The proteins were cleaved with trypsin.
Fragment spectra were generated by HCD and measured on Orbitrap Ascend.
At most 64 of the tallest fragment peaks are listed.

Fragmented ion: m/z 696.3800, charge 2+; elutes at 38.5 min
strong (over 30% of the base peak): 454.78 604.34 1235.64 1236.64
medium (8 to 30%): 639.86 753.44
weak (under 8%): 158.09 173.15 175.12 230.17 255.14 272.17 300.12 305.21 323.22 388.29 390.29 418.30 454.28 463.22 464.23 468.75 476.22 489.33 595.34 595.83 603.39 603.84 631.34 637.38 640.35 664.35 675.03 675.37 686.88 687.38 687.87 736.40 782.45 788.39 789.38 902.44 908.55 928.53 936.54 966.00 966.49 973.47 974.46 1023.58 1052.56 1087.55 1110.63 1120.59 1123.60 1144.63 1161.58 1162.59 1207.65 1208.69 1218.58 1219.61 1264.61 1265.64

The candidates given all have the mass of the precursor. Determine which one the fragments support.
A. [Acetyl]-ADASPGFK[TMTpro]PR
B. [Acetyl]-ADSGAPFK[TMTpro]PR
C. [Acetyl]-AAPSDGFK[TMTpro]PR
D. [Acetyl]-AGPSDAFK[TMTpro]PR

Answer: C, [Acetyl]-AAPSDGFK[TMTpro]PR. How many b and y ions match? 7 for A, 4 for B, 10 for C and 4 for D.

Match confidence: 99%
Identified fragments: 158.09 = y1-NH3, 175.12 = y1, 255.14 = y2-NH3, 272.17 = y2, 300.12 = int. PSD, 305.21 = whole tag, 454.78 = y5^2, 595.34 = y8-H2O^2, 595.83 = y8-NH3^2, 604.34 = y8^2, 631.34 = y9-NH3^2, 639.86 = y9^2, 687.38 = prec-H2O^2, 687.87 = prec-NH3^2, 908.55 = y5, 1023.58 = y6, 1110.63 = y7, 1120.59 = b8, 1207.65 = y8